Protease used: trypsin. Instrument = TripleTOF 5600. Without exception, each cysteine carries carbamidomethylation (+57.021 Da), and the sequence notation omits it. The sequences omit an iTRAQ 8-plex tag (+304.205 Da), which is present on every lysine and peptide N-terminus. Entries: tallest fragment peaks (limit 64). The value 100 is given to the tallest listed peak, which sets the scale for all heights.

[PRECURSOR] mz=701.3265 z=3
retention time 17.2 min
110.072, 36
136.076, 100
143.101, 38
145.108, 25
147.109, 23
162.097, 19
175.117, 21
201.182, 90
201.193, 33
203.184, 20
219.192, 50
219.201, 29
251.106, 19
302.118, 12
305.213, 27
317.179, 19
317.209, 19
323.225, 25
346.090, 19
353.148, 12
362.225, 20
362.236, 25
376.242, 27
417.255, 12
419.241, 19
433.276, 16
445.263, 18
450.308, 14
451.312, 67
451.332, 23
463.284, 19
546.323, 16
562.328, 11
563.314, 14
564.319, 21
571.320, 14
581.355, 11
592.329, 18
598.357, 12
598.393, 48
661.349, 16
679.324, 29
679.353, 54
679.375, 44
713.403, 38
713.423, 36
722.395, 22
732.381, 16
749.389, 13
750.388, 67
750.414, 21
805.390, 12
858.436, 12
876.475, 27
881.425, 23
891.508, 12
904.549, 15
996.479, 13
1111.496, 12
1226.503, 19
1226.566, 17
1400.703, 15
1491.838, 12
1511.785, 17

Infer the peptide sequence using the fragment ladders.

Precursor neutral mass is 2100.958 Da (m/z 701.3265, charge state 3+).

The y ions, taken from the C-terminus, build up from water plus a proton (19.018):
y1 451.312: +432.294 = K(+304.21)
y2 598.393: +147.081 = F
y3 713.423: +115.030 = D
y4 876.475: +163.052 = Y
Beyond the last y ion, up to the whole peptide (MH+): 1225.49 = a stretch that the mass alone does not identify

Take a proton (1.007) as the start and read the b series from the N-terminus:
b1 362.236: +361.229 = G with the terminal +304.21
b2 463.284: +101.048 = T
b3 564.319: +101.035 = T
b4 679.353: +115.034 = D
b5 750.388: +71.035 = A
b6 881.425: +131.037 = M
b8 1111.496: +230.071 = a gap that could be D + D, or E + T

Given the precursor mass, the b ion at 1111.496 and the y ion at 876.475 break bonds that are 115.00 apart: D

Combined: GTTDAM(230.071 Da)DYDFK. These steps give only the mass of each gap.

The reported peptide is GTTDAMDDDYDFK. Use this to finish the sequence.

230.071: DD, 230.054 by calculation
Total: 2100.977 Da calculated, 2100.958 Da from the precursor.

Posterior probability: 99%
Labelled peaks:
136.076	imm Y
305.213	cleaved tag
346.090	int DDD
362.236	b1
445.263	b2-H2O
451.312	y1
463.284	b2
546.323	b3-H2O
564.319	b3
581.355	y2-NH3
598.393	y2
661.349	b4-H2O
679.353	b4
713.423	y3
722.395	a5
732.381	b5-H2O
750.388	b5
876.475	y4
881.425	b6
996.479	b7
1111.496	b8
1226.503	b9